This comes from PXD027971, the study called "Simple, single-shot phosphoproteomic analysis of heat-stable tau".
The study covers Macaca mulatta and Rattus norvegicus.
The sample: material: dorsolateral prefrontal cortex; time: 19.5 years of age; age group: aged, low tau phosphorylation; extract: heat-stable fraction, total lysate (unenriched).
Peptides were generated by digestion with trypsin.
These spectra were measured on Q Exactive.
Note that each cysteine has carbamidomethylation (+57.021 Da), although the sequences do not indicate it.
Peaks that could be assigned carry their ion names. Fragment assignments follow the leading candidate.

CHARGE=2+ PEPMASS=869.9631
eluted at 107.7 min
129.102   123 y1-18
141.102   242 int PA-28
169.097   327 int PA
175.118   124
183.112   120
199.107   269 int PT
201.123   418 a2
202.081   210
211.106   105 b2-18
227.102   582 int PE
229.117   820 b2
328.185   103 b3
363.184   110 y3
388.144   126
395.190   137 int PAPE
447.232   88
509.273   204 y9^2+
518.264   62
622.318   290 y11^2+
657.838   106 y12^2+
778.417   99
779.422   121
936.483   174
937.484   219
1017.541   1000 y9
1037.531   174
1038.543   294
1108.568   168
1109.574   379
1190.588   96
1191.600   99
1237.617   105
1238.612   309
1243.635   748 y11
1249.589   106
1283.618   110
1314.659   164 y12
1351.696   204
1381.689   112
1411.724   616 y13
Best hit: EVVPAPEPTETLLSEK, fairly high, 90%
PTMs: none
Elemental formula: C77H127N17O28
Calculated monoisotopic mass: 1737.9036 Da
Mass error: +4.6 ppm
Matched intensity: 65%
Backbone bonds with an ion: 6 of 15
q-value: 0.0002
Precursor neutral mass: 1737.912 Da
Order taken from the database: E1-V2, P6-E7, P8-L13, S14-K16
Looks chimeric with: NSGELEATSAFLASGQR (2+, m/z 869.43): y1 175.118, b2 202.081, b4 388.144, y4 447.232, y5 518.264, y7 778.417, y9 936.483, y10 1037.531, y11 1108.568